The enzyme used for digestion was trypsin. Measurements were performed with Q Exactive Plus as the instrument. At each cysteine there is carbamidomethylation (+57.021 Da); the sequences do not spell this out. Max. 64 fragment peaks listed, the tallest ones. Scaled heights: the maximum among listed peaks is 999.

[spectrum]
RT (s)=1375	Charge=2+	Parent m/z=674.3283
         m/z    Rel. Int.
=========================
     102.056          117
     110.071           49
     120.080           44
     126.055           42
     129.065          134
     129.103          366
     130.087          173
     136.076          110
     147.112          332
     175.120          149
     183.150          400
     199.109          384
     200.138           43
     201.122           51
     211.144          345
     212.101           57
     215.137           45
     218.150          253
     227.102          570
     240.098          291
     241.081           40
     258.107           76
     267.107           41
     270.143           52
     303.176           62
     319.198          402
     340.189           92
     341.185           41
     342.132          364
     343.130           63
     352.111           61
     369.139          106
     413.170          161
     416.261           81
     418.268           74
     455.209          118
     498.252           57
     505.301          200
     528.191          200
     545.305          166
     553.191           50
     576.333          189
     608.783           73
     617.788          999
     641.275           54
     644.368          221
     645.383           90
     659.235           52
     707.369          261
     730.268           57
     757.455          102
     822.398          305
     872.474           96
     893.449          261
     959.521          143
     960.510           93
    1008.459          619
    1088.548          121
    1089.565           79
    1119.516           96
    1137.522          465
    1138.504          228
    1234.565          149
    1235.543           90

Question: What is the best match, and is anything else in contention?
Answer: LPEDADMASVTAK
Match confidence: 0.99
Other possibilities: none in contention

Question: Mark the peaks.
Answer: immonium E = 102.056, y1-18 = 129.103, y1-17 = 130.087, y1 = 147.112, a2 = 183.150, internal PE-28 = 199.109, y2-18 = 200.138, y2-17 = 201.122, b2 = 211.144, y2 = 218.150, internal PE = 227.102, y3 = 319.198, b3 = 340.189, internal PED = 342.132, y4 = 418.268, b4 = 455.209, y5 = 505.301, internal PEDAD = 528.191, y6 = 576.333, y12-18^2 = 608.783, y12^2 = 617.788, b6 = 641.275, internal PEDADM = 659.235, y7 = 707.369, y8 = 822.398, y9 = 893.449, y10 = 1008.459, y11-18 = 1119.516, y11 = 1137.522, y12 = 1234.565

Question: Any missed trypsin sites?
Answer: Count: 0.

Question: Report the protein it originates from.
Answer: 17.4 kDa class III heat shock protein (HSP17.4B, Q9SYG1), residues 115 to 127 (not unique: other genes encoding it, 3).

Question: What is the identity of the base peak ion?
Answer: m/z 617.788 is due to y12^2, that is, the last 12 residues (PEDADMASVTAK), charge 2+.

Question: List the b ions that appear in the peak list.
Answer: b2, b3, b4 and b6.